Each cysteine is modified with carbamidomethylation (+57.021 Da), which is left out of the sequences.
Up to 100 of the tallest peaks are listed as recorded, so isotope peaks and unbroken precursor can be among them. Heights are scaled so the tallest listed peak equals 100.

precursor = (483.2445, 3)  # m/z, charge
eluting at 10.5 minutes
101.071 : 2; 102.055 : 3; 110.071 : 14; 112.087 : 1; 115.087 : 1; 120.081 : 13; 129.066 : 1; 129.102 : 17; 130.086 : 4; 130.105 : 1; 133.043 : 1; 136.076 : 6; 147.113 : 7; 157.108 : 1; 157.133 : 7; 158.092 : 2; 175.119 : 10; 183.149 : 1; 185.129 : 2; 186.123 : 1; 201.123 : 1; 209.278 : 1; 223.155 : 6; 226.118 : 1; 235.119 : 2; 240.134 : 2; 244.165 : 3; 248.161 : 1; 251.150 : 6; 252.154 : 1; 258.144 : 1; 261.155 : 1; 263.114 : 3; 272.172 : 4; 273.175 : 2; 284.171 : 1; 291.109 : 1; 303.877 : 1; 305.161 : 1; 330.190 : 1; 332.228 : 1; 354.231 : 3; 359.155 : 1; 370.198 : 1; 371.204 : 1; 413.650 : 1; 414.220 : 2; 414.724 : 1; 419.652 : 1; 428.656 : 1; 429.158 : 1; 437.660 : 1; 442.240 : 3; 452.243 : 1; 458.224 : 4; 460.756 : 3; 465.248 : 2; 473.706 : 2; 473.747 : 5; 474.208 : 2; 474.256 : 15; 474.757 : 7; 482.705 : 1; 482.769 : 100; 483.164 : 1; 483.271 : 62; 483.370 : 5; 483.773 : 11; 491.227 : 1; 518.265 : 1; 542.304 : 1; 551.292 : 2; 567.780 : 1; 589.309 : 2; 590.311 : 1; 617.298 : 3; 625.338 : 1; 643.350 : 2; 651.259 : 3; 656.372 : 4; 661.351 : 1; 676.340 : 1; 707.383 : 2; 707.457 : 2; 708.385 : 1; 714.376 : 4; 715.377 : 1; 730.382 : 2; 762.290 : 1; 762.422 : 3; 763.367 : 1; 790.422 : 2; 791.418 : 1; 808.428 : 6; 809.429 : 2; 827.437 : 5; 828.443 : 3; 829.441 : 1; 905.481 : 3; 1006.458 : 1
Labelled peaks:
102.055	E immonium
110.071	H immonium
120.081	F immonium
129.102	y1-H2O
130.086	y1-NH3
130.105	y1-H2O iso1
147.113	y1
157.133	a2
185.129	b2
284.171	y2
371.204	y3
442.240	y4
567.780	y10^2
589.309	y5
590.311	y5 iso1
676.340	y6
763.367	y7
1006.458	y9
Potential peptides: {"ALEKNESSFASHK": "high, 99%"}
Modifications: none | Precursor mass error: +0.9 ppm | Protein: Regulator of microtubule dynamics protein 1 (RMDN1, Q96DB5) | Protein's organism: Homo sapiens | Precursor neutral mass: 1446.712 Da

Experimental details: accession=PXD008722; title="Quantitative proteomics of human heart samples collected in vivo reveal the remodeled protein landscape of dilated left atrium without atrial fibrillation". Biological source: Homo sapiens. Recorded for this sample: material: right atrium biopsy; clinical group: mitral valve regurgitation; fraction: 6. The proteins had been digested by trypsin. The instrument was Q Exactive, and the fragmentation method was HCD.